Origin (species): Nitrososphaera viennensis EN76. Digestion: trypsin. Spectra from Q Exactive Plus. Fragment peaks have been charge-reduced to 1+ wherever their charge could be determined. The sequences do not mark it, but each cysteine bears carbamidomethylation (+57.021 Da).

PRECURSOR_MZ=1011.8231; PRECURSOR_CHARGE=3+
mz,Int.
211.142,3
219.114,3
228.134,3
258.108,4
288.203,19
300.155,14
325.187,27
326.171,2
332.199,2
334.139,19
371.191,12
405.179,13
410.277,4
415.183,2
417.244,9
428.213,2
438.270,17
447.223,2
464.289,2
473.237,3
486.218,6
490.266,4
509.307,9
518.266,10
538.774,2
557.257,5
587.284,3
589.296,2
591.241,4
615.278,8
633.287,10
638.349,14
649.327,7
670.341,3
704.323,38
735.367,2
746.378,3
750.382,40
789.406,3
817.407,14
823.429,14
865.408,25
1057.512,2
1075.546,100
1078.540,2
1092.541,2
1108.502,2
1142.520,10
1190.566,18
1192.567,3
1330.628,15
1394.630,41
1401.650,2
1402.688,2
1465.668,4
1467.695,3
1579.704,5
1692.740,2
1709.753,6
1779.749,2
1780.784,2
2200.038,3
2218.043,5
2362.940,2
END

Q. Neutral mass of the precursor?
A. Applying (m/z − 1.00728) × 3 yields 3032.447 Da.

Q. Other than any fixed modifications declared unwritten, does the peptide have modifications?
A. Yes, it has oxidation on M18.

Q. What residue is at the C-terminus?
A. R (arginine).

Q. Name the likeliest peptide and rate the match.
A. {"FADALDAIPLNLAENAGM(+15.99)DPIDTMTELR": 0.99}

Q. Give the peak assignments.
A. internal IP = 211.142, b2 = 219.114, internal LN = 228.134, internal ADA = 258.108, y2 = 288.203, internal DAL = 300.155, internal PLN = 325.187, internal DPI = 326.171, b3 = 334.139, internal ADAL = 371.191, b4 = 405.179, internal DALD = 415.183, y3 = 417.244, internal NLAE = 428.213, internal IPLN = 438.270, a5 = 490.266, internal PLNLA = 509.307, b5 = 518.266, y10-17(2+) = 587.284, b6-18 = 615.278, b6 = 633.287, internal PLNLAE = 638.349, y5 = 649.327, b7 = 704.323, y6 = 750.382, b8 = 817.407, y7 = 865.408, y9 = 1075.546, y10 = 1190.566, y22-17(2+) = 1192.567, y12-64 = 1330.628, y12 = 1394.630, y13 = 1465.668, y14 = 1579.704, y20-17 = 2200.038

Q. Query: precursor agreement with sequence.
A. The m/z should be 1011.8230 in theory, so the error is +0.1 ppm.

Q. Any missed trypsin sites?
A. None present.

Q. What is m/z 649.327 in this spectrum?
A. The m/z 649.327 peak is y5, meaning the last 5 residues (MTELR), charge 1+.

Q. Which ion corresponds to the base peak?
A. The signal at m/z 1075.546 is annotated y9: the last 9 residues (PIDTMTELR), charge 1+.